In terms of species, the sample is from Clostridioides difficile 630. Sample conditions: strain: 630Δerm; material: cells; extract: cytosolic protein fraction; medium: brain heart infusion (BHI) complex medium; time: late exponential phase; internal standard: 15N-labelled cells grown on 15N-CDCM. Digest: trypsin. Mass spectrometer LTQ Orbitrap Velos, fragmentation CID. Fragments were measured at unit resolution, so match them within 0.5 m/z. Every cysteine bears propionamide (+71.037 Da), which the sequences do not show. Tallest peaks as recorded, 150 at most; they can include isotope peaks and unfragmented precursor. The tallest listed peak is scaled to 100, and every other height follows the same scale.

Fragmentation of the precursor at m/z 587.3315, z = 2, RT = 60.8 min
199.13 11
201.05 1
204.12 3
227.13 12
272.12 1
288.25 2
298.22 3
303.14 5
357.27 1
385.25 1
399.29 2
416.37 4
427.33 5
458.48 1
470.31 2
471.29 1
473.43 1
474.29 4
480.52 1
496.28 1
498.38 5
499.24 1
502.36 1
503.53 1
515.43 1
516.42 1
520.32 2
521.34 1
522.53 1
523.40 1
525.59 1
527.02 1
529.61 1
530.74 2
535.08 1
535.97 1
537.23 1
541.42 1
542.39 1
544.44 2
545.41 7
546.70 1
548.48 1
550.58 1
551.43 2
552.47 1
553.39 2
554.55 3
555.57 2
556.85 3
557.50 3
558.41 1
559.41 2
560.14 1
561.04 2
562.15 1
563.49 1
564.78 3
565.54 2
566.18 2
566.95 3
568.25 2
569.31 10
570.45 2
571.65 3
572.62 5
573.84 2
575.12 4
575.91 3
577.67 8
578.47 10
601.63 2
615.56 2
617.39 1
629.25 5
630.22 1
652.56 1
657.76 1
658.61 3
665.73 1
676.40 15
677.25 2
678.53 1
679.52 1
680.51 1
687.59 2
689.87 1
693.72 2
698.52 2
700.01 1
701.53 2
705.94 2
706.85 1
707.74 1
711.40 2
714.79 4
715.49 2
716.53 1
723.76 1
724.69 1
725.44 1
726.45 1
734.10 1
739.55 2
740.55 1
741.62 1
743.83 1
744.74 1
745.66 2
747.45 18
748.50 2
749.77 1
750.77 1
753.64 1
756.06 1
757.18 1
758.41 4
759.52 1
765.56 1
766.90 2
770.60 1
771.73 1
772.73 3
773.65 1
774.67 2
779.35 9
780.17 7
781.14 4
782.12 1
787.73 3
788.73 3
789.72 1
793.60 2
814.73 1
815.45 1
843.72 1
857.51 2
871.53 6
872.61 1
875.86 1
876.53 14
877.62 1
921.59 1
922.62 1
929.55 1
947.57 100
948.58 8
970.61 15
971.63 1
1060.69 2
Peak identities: 199.13 a2, 204.12 y2, 227.13 b2, 298.22 b3, 303.14 y3, 416.37 y4, 427.33 b4, 474.29 y9++, 498.38 b5, 499.24 b5 M+1, 545.41 y5, 578.47 precursor-H2O++, 629.25 b6, 630.22 b6 M+1, 676.40 y6, 677.25 y6 M+1, 747.45 y7, 748.50 y7 M+1, 758.41 b7, 759.52 b7 M+1, 871.53 b8, 872.61 b8 M+1, 876.53 y8, 877.62 y8 M+1, 947.57 y9, 948.58 y9 M+1, 970.61 b9, 971.63 b9 M+1
Candidate: LIAEAMEIVGK
ID confidence: near certain
Mods: none; Chemical formula: C52H92N12O16S; Share of listed intensity explained: 54%; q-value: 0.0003; Protein match: Chaperonin GroEL (groEL, Q18CT5); Location: 159-169; Taxon: Clostridioides difficile; Observed mass: 1172.648 Da; Order taken from the database: G10-K11